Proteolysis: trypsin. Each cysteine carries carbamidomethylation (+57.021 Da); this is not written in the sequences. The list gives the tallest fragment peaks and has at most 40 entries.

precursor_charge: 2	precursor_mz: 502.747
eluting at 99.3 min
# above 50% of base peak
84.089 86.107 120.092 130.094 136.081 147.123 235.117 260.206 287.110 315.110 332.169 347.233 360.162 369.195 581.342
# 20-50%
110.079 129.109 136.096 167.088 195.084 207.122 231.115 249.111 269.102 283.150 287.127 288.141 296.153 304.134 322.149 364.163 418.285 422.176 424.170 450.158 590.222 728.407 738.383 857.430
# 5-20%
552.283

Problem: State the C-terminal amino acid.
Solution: K, that is, lysine.

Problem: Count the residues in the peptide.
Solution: 8 residues long.

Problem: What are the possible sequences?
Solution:
* M[+15.9949]EFYASLK | 0.99

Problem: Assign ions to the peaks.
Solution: 260.206 -> y(2); 347.233 -> y(3); 360.162 -> b(3)-CH4SO; 418.285 -> y(4); 424.170 -> b(3); 581.342 -> y(5); 728.407 -> y(6); 857.430 -> y(7)

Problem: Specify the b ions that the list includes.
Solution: b3.

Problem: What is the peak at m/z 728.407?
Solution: The signal at m/z 728.407 is annotated y(6): the last 6 residues (FYASLK), charge 1+.

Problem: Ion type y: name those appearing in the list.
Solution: y2, y3, y4, y5, y6 and y7.